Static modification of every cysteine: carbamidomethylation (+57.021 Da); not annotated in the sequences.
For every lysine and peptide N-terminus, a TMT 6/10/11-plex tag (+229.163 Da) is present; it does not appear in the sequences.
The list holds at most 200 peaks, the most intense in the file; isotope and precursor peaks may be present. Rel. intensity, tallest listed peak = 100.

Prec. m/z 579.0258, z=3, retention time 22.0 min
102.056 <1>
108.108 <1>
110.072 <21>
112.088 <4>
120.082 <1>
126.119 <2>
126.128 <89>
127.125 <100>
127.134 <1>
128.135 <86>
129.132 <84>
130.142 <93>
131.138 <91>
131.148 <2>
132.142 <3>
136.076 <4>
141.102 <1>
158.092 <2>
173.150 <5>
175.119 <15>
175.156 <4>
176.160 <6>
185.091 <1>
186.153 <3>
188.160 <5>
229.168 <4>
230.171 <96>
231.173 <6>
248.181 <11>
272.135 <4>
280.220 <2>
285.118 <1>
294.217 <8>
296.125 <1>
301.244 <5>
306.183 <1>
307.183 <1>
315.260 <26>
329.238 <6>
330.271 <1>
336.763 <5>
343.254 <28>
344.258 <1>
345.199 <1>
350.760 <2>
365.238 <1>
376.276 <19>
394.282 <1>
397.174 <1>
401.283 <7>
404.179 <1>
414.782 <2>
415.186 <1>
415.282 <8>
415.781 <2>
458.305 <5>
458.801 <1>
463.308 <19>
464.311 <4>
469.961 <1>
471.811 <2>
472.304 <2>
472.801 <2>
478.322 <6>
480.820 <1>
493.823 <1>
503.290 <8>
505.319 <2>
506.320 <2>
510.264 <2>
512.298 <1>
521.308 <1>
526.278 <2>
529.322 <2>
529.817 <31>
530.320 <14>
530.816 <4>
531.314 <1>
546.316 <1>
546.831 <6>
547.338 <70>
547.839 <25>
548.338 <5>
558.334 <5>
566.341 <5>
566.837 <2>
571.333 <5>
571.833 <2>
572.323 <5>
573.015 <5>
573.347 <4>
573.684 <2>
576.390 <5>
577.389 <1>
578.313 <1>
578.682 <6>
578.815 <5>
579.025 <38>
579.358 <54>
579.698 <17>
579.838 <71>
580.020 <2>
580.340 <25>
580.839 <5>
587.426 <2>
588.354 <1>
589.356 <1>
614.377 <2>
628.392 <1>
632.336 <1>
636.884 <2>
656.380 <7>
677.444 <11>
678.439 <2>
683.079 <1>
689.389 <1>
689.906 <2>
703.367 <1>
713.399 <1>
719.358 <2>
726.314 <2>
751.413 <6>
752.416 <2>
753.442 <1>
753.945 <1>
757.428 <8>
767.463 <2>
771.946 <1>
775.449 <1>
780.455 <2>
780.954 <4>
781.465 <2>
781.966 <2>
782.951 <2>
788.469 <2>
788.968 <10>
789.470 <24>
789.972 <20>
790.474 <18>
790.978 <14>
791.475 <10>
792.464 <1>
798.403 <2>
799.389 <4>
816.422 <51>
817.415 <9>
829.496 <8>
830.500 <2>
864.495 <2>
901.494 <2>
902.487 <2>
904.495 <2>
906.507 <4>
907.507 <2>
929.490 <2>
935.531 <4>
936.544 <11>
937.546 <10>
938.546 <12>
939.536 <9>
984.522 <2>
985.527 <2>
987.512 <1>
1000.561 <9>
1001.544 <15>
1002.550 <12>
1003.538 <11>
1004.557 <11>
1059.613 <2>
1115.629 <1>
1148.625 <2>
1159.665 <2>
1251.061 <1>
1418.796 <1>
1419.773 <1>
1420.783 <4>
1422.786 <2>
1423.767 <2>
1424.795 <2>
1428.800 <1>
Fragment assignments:
376.276	y1 +K
463.308	y2 +S
576.390	y3 +I
677.444	y4 +T
792.464	y5 +D
906.507	y6 +N
1148.625	y8 +LE
587.426	b1 +K
294.217	b1++
350.760	b2++ +L
415.282	b3++ +E
472.304	b4++ +N
529.817	b5++ +D
1159.665	b6 +T
636.884	b7++ +I
775.449	y5-NH3
521.308	b5-NH3++
571.333	b6-H2O++
573.015	p-H2O+++
579.025	p+++
102.056	immonium E
230.171	intact tag
126.119	reporter
126.128	reporter
127.125	reporter
127.134	reporter
128.135	reporter
129.132	reporter
130.142	reporter
131.138	reporter
131.148	reporter
132.142	reporter iso1
231.173	intact tag iso1
415.781	b3++ iso1
464.311	y2 iso1
472.801	b4++ iso1
530.320	b5++ iso1
571.833	b6-H2O++ iso1
573.347	p-H2O+++ iso1
573.684	p-H2O+++ iso2
577.389	y3 iso1
579.358	p+++ iso1
579.698	p+++ iso2
907.507	y6 iso1
Possible peptides:
1. KLENDTISK	confident
Modifications: only the fixed ones
Mass error: +3.4 ppm
Intensity explained: 52%
Bonds covered: 8 of 8
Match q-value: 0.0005
Protein: Coiled-coil domain-containing protein 6 (CCDC6, Q16204)
Protein positions: 180-188
Residues the ladder does not order: none

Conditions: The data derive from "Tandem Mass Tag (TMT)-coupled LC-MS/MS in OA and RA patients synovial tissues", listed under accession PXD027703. Species sampled: Homo sapiens. Synovial tissue lysed in SDT buffer (SDS, Tris, DTT), trypsin digestion, TMT labelling, high pH reversed-phase fractionation into fractions, LC-MS/MS on Q Exactive. The digesting enzyme was trypsin. Fragment spectra were generated by HCD and measured on Q Exactive.